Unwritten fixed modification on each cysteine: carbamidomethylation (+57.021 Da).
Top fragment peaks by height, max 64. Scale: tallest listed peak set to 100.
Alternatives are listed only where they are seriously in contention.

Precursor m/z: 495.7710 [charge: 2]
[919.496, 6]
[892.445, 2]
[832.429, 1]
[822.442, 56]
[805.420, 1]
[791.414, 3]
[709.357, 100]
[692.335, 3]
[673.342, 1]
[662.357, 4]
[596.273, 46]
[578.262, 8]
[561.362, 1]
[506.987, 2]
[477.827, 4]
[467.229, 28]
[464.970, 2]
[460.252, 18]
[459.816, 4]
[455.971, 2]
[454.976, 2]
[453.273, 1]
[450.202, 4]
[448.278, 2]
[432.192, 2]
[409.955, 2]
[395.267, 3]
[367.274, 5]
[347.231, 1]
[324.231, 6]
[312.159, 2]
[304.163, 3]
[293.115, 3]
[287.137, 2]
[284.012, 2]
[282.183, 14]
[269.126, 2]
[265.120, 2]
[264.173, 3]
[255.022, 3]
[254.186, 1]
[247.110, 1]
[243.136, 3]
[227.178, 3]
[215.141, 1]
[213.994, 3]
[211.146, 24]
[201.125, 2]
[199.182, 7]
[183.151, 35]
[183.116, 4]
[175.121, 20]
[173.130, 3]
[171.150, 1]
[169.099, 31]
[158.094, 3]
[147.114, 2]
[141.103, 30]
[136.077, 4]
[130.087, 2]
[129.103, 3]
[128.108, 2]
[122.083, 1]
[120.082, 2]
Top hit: APLLEYER [confident, 99%]
PTMs: none; Share of listed intensity explained: 87%; Protein's organism: Homo sapiens; Measured neutral mass: 989.527 Da; Order not shown by the fragments: none
Peak annotations:
[919.496, 6] y7
[892.445, 2] ?
[832.429, 1] ?
[822.442, 56] y6
[805.420, 1] y6-NH3
[791.414, 3] ?
[709.357, 100] y5
[692.335, 3] y5-NH3
[673.342, 1] ?
[662.357, 4] ?
[596.273, 46] y4
[578.262, 8] y4-H2O
[561.362, 1] ?
[506.987, 2] ?
[477.827, 4] ?
[467.229, 28] y3
[464.970, 2] ?
[460.252, 18] y7²⁺
[459.816, 4] ?
[455.971, 2] ?
[454.976, 2] ?
[453.273, 1] PLLE internal
[450.202, 4] y3-NH3
[448.278, 2] ?
[432.192, 2] ?
[409.955, 2] ?
[395.267, 3] b4
[367.274, 5] a4
[347.231, 1] ?
[324.231, 6] PLL internal
[312.159, 2] ?
[304.163, 3] y2
[293.115, 3] EY internal
[287.137, 2] y2-NH3
[284.012, 2] ?
[282.183, 14] b3
[269.126, 2] ?
[265.120, 2] EY-CO internal
[264.173, 3] b3-H2O
[255.022, 3] ?
[254.186, 1] a3
[247.110, 1] ?
[243.136, 3] LE internal
[227.178, 3] LL internal
[215.141, 1] LE-CO internal
[213.994, 3] ?
[211.146, 24] PL internal
[201.125, 2] ?
[199.182, 7] LL-CO internal
[183.151, 35] PL-CO internal
[183.116, 4] ?
[175.121, 20] y1
[173.130, 3] ?
[171.150, 1] ?
[169.099, 31] b2
[158.094, 3] y1-NH3
[147.114, 2] ?
[141.103, 30] a2
[136.077, 4] immonium Y
[130.087, 2] ?
[129.103, 3] ?
[128.108, 2] ?
[122.083, 1] ?
[120.082, 2] ?

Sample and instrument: Sampled organism(s): Homo sapiens. Peptides were fragmented with HCD.